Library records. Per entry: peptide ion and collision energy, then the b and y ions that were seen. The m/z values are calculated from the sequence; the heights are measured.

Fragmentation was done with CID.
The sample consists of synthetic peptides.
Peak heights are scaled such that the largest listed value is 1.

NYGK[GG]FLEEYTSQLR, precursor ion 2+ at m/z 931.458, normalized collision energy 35
* 278.114,0.020 <b2>
* 288.203,0.040 <y2>
* 335.135,0.020 <b3>
* 416.262,0.080 <y3>
* 448.727,0.020 <y7^2+>
* 503.294,0.310 <y4>
* 577.273,0.130 <b4>
* 604.341,0.380 <y5>
* 723.830,0.050 <b11^2+>
* 724.341,0.140 <b5>
* 764.394,0.160 <y11^2+>
* 767.405,0.520 <y6>
* 792.904,0.590 <y12^2+>
* 837.425,0.230 <b6>
* 874.436,0.560 <y13^2+>
* 896.447,0.620 <y7>
* 966.468,0.130 <b7>
* 1025.490,0.790 <y8>
* 1095.510,0.140 <b8>
* 1138.574,0.630 <y9>
* 1258.574,0.120 <b9>
* 1285.642,1.000 <y10>
* 1359.622,0.100 <b10>
* 1446.654,0.030 <b11>
* 1527.780,0.040 <y11>
* 1574.712,0.050 <b12>
* 1584.802,0.070 <y12>
* 1687.796,0.070 <b13>

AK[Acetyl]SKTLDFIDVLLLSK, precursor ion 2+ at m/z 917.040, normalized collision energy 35
* 329.182,0.080 <b3>
* 347.229,0.260 <y3>
* 450.792,0.010 <y8^2+>
* 457.277,0.120 <b4>
* 460.313,0.300 <y4>
* 467.256,0.030 <b8^2+>
* 523.798,0.140 <b9^2+>
* 558.325,0.150 <b5>
* 573.397,0.280 <y5>
* 581.311,0.630 <b10^2+>
* 581.840,0.130 <y10^2+>
* 630.845,0.770 <b11^2+>
* 638.382,0.040 <y11^2+>
* 671.409,0.310 <b6>
* 672.465,0.620 <y6>
* 687.387,0.450 <b12^2+>
* 688.905,0.050 <y12^2+>
* 743.929,0.220 <b13^2+>
* 752.953,0.200 <y13^2+>
* 786.436,0.910 <b7>
* 787.492,0.820 <y7>
* 796.469,0.390 <y14^2+>
* 800.471,0.040 <b14^2+>
* 843.987,0.100 <b15^2+>
* 881.522,0.300 <y15^2+>
* 900.576,0.440 <y8>
* 933.504,0.150 <b8>
* 1046.588,0.340 <b9>
* 1047.645,1.000 <y9>
* 1161.615,0.430 <b10>
* 1162.672,0.990 <y10>
* 1260.683,0.350 <b11>
* 1275.756,0.510 <y11>
* 1373.767,0.440 <b12>
* 1376.804,0.880 <y12>
* 1486.852,0.350 <b13>
* 1504.899,0.170 <y13>
* 1591.931,0.490 <y14>
* 1599.936,0.300 <b14>
* 1686.968,0.080 <b15>

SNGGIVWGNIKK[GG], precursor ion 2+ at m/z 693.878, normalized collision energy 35
* 259.104,0.020 <b3>
* 261.156,0.170 <y1>
* 316.125,0.030 <b4>
* 389.251,0.170 <y2>
* 429.209,0.110 <b5>
* 430.243,0.020 <y6^2+>
* 479.777,0.040 <y7^2+>
* 502.335,0.130 <y3>
* 528.278,0.150 <b6>
* 536.319,0.050 <y8^2+>
* 563.804,0.050 <b11^2+>
* 564.830,0.050 <y9^2+>
* 593.341,0.280 <y10^2+>
* 616.378,0.160 <y4>
* 650.362,0.090 <y11^2+>
* 673.399,0.860 <y5>
* 714.357,0.100 <b7>
* 771.378,0.050 <b8>
* 859.478,1.000 <y6>
* 885.421,0.050 <b9>
* 958.547,0.740 <y7>
* 998.505,0.080 <b10>
* 1071.631,0.050 <y8>
* 1126.600,0.130 <b11>
* 1128.652,0.030 <y9>
* 1185.674,0.030 <y10>

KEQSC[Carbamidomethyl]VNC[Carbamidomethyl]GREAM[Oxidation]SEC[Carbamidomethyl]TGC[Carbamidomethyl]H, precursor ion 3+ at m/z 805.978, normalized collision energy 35
* 373.129,0.080 <y3>
* 474.177,0.120 <y4>
* 610.269,0.080 <b10^2+>
* 634.207,0.200 <y5>
* 674.790,0.120 <b11^2+>
* 705.763,0.120 <y12^2+>
* 710.309,0.120 <b12^2+>
* 732.334,0.080 <b6>
* 763.250,0.080 <y6>
* 785.779,0.880 <y13^2+>
* 842.800,0.320 <y14^2+>
* 850.282,0.200 <y7>
* 892.334,0.440 <y15^2+>
* 972.350,0.240 <y16^2+>
* 997.317,0.120 <y8>
* 1006.408,0.080 <b8>
* 1015.866,0.480 <y17^2+>
* 1022.403,0.120 <b17^2+>
* 1050.914,0.200 <b18^2+>
* 1063.430,0.080 <b9>
* 1068.354,0.120 <y9>
* 1079.895,0.280 <y18^2+>
* 1130.929,1.000 <b19^2+>
* 1144.416,0.880 <y19^2+>

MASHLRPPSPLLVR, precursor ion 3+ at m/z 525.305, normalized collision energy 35
* 175.119,0.069 <y1>
* 203.085,0.034 <b2>
* 270.634,0.011 <b5^2+>
* 290.117,0.034 <b3>
* 299.208,0.034 <y5^2+>
* 348.684,0.046 <b6^2+>
* 387.271,0.023 <y3>
* 427.176,0.046 <b4>
* 439.777,0.161 <y8^2+>
* 489.253,0.057 <b9^2+>
* 500.355,0.023 <y4>
* 517.827,0.345 <y9^2+>
* 540.260,0.046 <b5>
* 574.369,0.965 <y10^2+>
* 594.321,0.046 <b11^2+>
* 597.408,0.126 <y5>
* 642.899,0.552 <y11^2+>
* 650.863,0.126 <b12^2+>
* 684.440,0.023 <y6>
* 686.415,1.000 <y12^2+>
* 696.361,0.069 <b6>
* 700.398,0.069 <b13^2+>
* 721.933,0.586 <y13^2+>
* 781.493,0.023 <y7>
* 878.546,0.069 <y8>

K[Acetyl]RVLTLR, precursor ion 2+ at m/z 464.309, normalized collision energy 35
* 175.119,0.720 <y1>
* 270.187,0.010 <b4^2+>
* 288.203,0.110 <y2>
* 320.711,0.050 <b5^2+>
* 327.214,0.170 <b2>
* 377.253,0.020 <b6^2+>
* 379.256,0.050 <y6^2+>
* 389.251,0.230 <y3>
* 426.282,0.160 <b3>
* 502.335,0.390 <y4>
* 539.366,0.310 <b4>
* 601.403,0.820 <y5>
* 640.414,0.550 <b5>
* 753.498,1.000 <b6>

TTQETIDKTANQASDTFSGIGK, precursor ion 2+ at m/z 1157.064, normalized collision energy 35
* 374.240,0.131 <y4>
* 460.204,0.107 <b4>
* 461.272,0.381 <y5>
* 555.775,0.036 <y11^2+>
* 561.251,0.119 <b5>
* 602.296,0.024 <b11^2+>
* 608.340,0.167 <y6>
* 612.796,0.036 <y12^2+>
* 648.315,0.024 <y13^2+>
* 666.326,0.036 <b12^2+>
* 674.336,0.143 <b6>
* 701.844,0.024 <b13^2+>
* 709.388,1.000 <y7>
* 745.360,0.036 <b14^2+>
* 762.886,0.024 <y15^2+>
* 789.362,0.238 <b7>
* 802.874,0.024 <b15^2+>
* 820.400,0.060 <y16^2+>
* 824.415,0.250 <y8>
* 853.397,0.024 <b16^2+>
* 911.447,0.488 <y9>
* 917.457,0.155 <b8>
* 926.932,0.048 <b17^2+>
* 970.448,0.048 <b18^2+>
* 982.484,0.560 <y10>
* 991.987,0.036 <y19^2+>
* 1018.505,0.381 <b9>
* 1056.016,0.143 <y20^2+>
* 1084.011,0.071 <b21^2+>
* 1089.542,0.298 <b10>
* 1106.540,0.107 <y21^2+>
* 1110.543,0.238 <y11>
* 1203.585,0.238 <b11>
* 1224.585,0.405 <y12>
* 1295.623,0.536 <y13>
* 1331.644,0.143 <b12>
* 1396.670,0.631 <y14>
* 1402.681,0.155 <b13>
* 1489.713,0.107 <b14>
* 1524.765,0.583 <y15>
* 1604.740,0.488 <b15>
* 1639.792,0.333 <y16>
* 1705.787,0.048 <b16>
* 1752.876,0.060 <y17>
* 1852.856,0.060 <b17>
* 1853.924,0.167 <y18>
* 1939.888,0.036 <b18>